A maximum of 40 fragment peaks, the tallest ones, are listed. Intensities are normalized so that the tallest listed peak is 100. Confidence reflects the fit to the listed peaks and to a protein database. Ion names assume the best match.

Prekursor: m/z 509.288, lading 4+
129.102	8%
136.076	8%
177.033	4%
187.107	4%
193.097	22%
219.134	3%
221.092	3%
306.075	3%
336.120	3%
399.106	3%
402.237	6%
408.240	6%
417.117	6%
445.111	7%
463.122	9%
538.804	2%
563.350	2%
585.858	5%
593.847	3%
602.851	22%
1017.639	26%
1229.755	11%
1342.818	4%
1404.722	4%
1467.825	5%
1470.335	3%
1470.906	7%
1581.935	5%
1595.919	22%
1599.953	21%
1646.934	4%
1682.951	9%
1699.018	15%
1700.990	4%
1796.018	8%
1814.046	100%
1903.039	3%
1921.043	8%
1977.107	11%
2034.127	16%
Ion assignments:
219.134 y(2) +SL
1342.818 y(12)
1470.906 y(13) +K
1599.953 y(14) +E
1699.018 y(15) +V
1814.046 y(16) +D
1977.107 y(17) +Y
221.092 b(2) +GY
336.120 b(3) +D
1404.722 b(12)
1903.039 b(17)
1581.935 y(14)-H2O
193.097 a(2)
2034.127 precursor
136.076 immonium Y
Sequences that fit:
* GYDVEKNNSRIKLGLKSL (prob. 0.50)
* GYDVEKNNSRIKLGIKSL (prob. 0.50)
These differ only by I and L, which have the same mass.
Measured neutral mass: 2033.123 Da

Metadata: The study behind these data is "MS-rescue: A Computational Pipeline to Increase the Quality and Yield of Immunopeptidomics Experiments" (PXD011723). Derived from Homo sapiens. The sample: strain: Jurkat; material: cells; health: T-cell acute lymphoblastic leukemia; treatment: lysis with sodium deoxycholate; dose: 0.25% (w/v); extract: HLA class I immunoprecipitation (W6/32); fraction: pooled even fractions. Digestion enzyme: none used. Tandem mass spectra were obtained on Orbitrap Fusion Lumos.